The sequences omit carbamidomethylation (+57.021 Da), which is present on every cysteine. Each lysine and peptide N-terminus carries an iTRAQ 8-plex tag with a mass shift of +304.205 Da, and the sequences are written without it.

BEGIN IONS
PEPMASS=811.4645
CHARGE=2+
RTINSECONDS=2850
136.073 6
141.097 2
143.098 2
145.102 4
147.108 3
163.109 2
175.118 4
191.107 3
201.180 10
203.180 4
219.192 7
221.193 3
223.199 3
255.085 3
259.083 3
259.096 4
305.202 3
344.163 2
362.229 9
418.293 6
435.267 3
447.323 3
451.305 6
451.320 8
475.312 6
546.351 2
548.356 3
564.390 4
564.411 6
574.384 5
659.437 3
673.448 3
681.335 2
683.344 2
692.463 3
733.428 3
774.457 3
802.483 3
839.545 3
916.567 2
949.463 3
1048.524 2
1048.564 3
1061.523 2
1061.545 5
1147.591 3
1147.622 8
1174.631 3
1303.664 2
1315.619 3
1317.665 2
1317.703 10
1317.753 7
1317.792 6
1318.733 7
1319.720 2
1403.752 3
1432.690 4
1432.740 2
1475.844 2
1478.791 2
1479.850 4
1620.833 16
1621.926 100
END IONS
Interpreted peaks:
mz,ion
175.118,y1
949.463,y8
1048.564,y9
1147.622,y10
362.229,b1
475.312,b2
574.384,b3
673.448,b4
802.483,b5
447.323,a2
ID: GIVVENLISSMR 90%
Chemical formula: C63[13C]7H124N19[15N]O21S; Theoretical neutral mass: 1620.9176 Da; Bond coverage: 6 of 11; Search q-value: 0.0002; Neutral mass: 1620.914 Da; Residues whose order the peaks leave open: N6-M11

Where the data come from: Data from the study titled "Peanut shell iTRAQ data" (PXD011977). In terms of species, the sample is from Arachis hypogaea. Proteolytic enzyme: trypsin. The mass spectrometer was TripleTOF 5600.